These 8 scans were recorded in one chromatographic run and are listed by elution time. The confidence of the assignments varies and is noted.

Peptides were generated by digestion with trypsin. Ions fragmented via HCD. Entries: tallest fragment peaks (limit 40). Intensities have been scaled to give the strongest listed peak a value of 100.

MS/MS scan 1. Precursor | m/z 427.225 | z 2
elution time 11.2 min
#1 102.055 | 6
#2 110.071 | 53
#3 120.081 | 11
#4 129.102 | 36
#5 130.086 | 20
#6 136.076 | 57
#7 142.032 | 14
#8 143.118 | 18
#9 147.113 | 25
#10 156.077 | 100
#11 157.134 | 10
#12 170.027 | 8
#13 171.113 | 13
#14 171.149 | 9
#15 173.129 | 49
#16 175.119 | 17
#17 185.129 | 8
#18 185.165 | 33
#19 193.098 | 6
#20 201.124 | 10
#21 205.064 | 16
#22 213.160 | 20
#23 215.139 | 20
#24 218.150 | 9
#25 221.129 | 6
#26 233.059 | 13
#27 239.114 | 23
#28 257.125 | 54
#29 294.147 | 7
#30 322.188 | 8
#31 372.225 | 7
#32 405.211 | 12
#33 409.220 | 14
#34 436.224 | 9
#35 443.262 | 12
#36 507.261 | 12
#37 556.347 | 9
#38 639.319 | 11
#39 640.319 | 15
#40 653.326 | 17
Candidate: SITFSGNK, probability 0.45
Annotated peaks: 120.08 is imm(F), 129.10 is y_1-H2O, 130.09 is y_1-NH3, 147.11 is y_1, 173.13 is a_2, 201.12 is b_2, 405.21 is y_4, 653.33 is y_6

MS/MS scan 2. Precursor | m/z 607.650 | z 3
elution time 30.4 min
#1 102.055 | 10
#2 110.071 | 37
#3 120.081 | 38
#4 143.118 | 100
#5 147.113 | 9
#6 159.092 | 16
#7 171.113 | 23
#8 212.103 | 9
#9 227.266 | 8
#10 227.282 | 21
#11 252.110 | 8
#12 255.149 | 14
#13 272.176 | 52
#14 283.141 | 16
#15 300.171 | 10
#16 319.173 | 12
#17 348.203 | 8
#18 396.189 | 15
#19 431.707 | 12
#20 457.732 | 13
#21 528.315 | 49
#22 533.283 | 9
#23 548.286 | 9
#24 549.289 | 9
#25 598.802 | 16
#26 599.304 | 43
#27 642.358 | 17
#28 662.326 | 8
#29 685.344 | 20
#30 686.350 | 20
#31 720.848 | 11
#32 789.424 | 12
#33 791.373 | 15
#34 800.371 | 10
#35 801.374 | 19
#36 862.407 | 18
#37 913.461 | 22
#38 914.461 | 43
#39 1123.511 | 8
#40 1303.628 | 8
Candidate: AVPIHNAEEAFNPNAVK, probability 0.90
Order taken from the database: A1-V2, P3-I4, N6-A10, P13-V16
Annotated peaks: 102.06 is imm(E), 110.07 is imm(H), 120.08 is imm(F), 143.12 is a_2, 147.11 is y_1, 171.11 is b_2, 212.10 is int. NP, 252.11 is int. HN, 283.14 is int. PNA, 348.20 is int. PIH, 528.32 is y_5, 533.28 is int. PIHNA, 642.36 is y_6, 662.33 is int. PIHNAE, 720.85 is y_13(2+), 789.42 is y_7, 1303.63 is y_12

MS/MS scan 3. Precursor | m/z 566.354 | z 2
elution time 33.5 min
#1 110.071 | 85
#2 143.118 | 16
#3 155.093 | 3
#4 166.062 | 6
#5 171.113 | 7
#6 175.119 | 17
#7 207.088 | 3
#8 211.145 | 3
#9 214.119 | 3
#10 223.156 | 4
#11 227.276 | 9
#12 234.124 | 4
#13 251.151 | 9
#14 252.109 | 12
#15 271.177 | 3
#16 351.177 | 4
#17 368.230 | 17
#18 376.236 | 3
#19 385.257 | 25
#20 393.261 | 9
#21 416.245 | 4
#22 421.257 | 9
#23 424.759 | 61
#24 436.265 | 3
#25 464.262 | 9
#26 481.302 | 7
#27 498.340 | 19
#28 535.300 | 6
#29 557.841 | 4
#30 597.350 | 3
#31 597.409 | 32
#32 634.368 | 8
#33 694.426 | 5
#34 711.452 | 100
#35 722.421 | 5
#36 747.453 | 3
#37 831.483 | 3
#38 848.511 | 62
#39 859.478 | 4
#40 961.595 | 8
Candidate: GLIGRHLIPR, probability 0.75
Annotated peaks: 110.07 is imm(H), 143.12 is a_2, 171.11 is b_2, 175.12 is y_1, 368.23 is y_3-NH3, 385.26 is y_3, 416.25 is y_7-NH3(2+), 424.76 is y_7(2+), 481.30 is y_8(2+), 498.34 is y_4, 557.84 is parent-NH3(2+), 634.37 is b_6, 747.45 is b_7, 831.48 is y_7-NH3, 848.51 is y_7, 961.60 is y_8

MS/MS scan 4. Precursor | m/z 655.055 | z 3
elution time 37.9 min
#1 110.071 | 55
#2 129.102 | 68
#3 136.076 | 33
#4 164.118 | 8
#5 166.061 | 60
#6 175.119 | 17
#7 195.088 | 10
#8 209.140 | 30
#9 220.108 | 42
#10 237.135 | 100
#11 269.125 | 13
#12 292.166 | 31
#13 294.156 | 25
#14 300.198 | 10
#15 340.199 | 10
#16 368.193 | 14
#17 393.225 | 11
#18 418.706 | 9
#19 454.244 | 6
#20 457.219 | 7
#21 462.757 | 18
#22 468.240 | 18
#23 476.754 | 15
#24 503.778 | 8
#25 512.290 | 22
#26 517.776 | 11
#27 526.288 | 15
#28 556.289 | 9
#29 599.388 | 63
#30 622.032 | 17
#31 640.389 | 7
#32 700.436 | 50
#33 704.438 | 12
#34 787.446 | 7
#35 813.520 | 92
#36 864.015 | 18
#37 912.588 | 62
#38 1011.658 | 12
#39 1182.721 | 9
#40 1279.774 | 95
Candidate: VHGVYKPGNVVLTPTILR, probability 0.99
Order taken from the database: G8-N9, P14-L17
Annotated peaks: 110.07 is imm(H), 136.08 is imm(Y), 175.12 is y_1, 195.09 is int. HG, 209.14 is a_2, 237.14 is b_2, 269.13 is int. PGN, 292.17 is int. YK, 294.16 is b_3, 300.20 is y_5(2+), 368.19 is int. PGNV, 393.23 is b_4, 457.22 is int. HGVY, 468.24 is b_9-NH3(2+), 476.75 is b_9(2+), 517.78 is b_10-NH3(2+), 526.29 is b_10(2+), 556.29 is b_5, 599.39 is y_5, 622.03 is y_17(3+), 640.39 is y_12(2+), 700.44 is y_6, 704.44 is y_13(2+), 813.52 is y_7, 864.02 is y_16(2+), 912.59 is y_8, 1011.66 is y_9, 1182.72 is y_11, 1279.77 is y_12

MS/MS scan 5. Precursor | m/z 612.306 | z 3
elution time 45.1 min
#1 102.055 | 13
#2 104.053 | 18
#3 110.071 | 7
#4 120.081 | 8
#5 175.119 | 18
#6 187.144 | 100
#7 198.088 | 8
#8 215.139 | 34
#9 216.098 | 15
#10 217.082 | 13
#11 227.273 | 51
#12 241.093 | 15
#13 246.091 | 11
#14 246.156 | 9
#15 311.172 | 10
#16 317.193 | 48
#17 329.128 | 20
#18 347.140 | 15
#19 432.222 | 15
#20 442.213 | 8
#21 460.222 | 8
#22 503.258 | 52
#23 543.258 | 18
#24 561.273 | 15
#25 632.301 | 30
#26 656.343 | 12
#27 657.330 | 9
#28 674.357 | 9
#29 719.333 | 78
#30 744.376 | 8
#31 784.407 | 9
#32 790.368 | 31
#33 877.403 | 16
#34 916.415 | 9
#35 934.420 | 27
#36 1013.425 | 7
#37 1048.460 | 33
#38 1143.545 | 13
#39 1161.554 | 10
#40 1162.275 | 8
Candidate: TLMNTIINGSASEADAAR, probability 0.99
Order taken from the database: T1-L2, M3-N4
Annotated peaks: 102.06 is imm(E), 104.05 is imm(M), 175.12 is y_1, 187.14 is a_2, 198.09 is int. NT-H2O, 215.14 is b_2, 216.10 is int. NT, 217.08 is int. SE, 246.09 is int. MN, 246.16 is y_2, 317.19 is y_3, 329.13 is int. MNT-H2O, 347.14 is int. MNT, 432.22 is y_4, 442.21 is b_4-H2O, 460.22 is b_4, 503.26 is y_5, 543.26 is b_5-H2O, 561.27 is b_5, 632.30 is y_6, 656.34 is b_6-H2O, 657.33 is b_6-NH3, 674.36 is b_6, 719.33 is y_7, 790.37 is y_8, 877.40 is y_9, 916.42 is y_10-H2O, 934.42 is y_10, 1048.46 is y_11, 1143.55 is y_12-H2O, 1161.55 is y_12

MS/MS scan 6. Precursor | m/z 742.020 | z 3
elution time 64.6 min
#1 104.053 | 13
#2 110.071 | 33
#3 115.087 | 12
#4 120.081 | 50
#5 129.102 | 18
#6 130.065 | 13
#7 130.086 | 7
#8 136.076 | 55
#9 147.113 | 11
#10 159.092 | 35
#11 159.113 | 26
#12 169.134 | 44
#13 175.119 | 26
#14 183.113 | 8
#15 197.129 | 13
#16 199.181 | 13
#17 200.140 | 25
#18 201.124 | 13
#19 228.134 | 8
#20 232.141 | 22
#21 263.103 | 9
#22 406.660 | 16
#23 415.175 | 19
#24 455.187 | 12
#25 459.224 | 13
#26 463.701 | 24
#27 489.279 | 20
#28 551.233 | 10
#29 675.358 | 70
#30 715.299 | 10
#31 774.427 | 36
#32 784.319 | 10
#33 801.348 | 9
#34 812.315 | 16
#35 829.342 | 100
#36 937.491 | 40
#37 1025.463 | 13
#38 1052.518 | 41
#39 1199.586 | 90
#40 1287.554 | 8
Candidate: MFHNQGNPVFDYVWNTVR, probability 0.99
Order taken from the database: M1-G6, N15-V17
Annotated peaks: 104.05 is imm(M), 110.07 is imm(H), 120.08 is imm(F), 136.08 is imm(Y), 159.09 is imm(W), 169.13 is int. PV-CO, 175.12 is y_1, 183.11 is int. TV-H2O, 197.13 is int. PV, 201.12 is int. TV, 263.10 is int. FD, 406.66 is b_7-NH3(2+), 415.18 is b_7(2+), 455.19 is b_8-NH3(2+), 459.22 is int. PVFD, 463.70 is b_8(2+), 489.28 is y_4, 675.36 is y_5, 715.30 is b_6, 774.43 is y_6, 801.35 is a_7, 812.32 is b_7-NH3, 829.34 is b_7, 937.49 is y_7, 1025.46 is b_9, 1052.52 is y_8, 1199.59 is y_9, 1287.55 is b_11

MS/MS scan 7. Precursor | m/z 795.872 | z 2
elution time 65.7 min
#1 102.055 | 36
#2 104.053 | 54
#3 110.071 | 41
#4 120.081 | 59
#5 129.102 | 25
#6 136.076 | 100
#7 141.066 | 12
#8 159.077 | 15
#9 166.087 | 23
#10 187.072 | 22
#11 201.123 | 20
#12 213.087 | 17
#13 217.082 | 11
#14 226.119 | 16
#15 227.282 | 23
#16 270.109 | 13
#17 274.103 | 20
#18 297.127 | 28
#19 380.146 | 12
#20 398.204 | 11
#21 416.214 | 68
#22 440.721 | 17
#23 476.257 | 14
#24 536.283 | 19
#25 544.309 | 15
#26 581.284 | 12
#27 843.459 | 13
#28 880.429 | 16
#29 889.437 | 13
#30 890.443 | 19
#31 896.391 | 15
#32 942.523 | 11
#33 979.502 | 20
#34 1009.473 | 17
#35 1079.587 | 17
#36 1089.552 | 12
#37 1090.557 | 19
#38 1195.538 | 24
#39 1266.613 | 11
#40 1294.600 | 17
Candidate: ADEPQAFHIEGVMF, probability 0.70
Annotated peaks: 102.06 is imm(E), 104.05 is imm(M), 110.07 is imm(H), 120.08 is imm(F), 159.08 is a_2, 166.09 is y_1, 187.07 is b_2, 297.13 is y_2, 581.28 is int. PQAFH, 896.39 is b_8, 1009.47 is b_9, 1195.54 is b_11, 1266.61 is a_12, 1294.60 is b_12

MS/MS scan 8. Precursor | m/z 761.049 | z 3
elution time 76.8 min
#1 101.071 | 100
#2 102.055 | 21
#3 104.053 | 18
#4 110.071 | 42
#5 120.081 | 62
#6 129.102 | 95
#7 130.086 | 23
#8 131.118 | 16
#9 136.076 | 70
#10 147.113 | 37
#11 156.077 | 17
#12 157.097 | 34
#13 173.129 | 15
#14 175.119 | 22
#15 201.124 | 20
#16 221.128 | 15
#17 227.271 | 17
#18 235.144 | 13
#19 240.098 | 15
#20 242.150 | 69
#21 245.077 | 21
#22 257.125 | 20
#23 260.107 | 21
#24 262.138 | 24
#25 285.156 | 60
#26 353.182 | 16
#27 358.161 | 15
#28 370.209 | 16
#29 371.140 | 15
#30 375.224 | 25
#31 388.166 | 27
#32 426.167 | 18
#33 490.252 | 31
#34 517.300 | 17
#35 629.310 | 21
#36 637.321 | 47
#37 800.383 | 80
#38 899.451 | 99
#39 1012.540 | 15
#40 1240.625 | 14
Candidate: [+43.0058]-LQMQQLQQNNIVYFDLDK, probability 0.30
Annotated peaks: 101.07 is imm(Q), 104.05 is imm(M), 120.08 is imm(F), 129.10 is a_1, 130.09 is y_1-NH3, 136.08 is imm(Y), 147.11 is y_1, 157.10 is b_1, 242.15 is int. QL, 257.13 is int. QQ, 260.11 is int. QM, 262.14 is y_2, 285.16 is b_2, 370.21 is int. QQL, 375.22 is y_3, 388.17 is int. QMQ, 426.17 is int. YFD, 490.25 is y_4, 637.32 is y_5, 800.38 is y_6, 899.45 is y_7, 1012.54 is y_8, 1240.63 is y_10